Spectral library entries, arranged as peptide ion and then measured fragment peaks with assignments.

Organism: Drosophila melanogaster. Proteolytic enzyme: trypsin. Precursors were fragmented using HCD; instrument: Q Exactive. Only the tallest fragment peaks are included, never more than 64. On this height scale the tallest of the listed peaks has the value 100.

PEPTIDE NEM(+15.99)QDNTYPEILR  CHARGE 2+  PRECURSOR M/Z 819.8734
<peaks>
627.3823/100 y5
175.1191/48 y1
381.1071/38
790.4464/34 y6
197.1034/30
1120.5618/28 y9
1005.5343/26 y8
244.0929/24 b2
513.3146/22
120.0810/21
129.1022/21
891.4927/21 y7
136.0759/19 imm(Y)
391.1277/19 b3
1248.6238/19 y10
288.2033/19 y2
215.1136/18
186.0873/18
325.1504/17
143.0816/15
355.1606/15
101.0714/15 imm(Q)
110.0715/15
1231.6036/13 y10-NH3
216.0985/13 a2
401.2856/13 y3
477.1944/13
147.1128/13
343.1610/12
479.0289/12
187.1441/12
337.1477/10
365.1451/9
327.1294/9 b3-CH4SO
159.0910/9
165.0685/9
285.1569/9
138.0548/8
984.5098/8
705.3065/8
459.1763/8
253.1182/8
956.4756/8
276.1009/8 internal M(+15.99)Q
195.0764/8
370.1736/8
259.0744/8
330.1302/8
226.0820/8 b2-H2O
367.1192/7
128.0708/7
344.1555/7
219.1490/7
354.1766/7
204.0867/7
383.1561/7
988.5073/7 y8-NH3
102.0552/7 imm(E)
234.1442/7
201.1240/7
130.0863/7
247.1438/7
126.0550/6
1112.5706/6
</peaks>
P(correct): 99%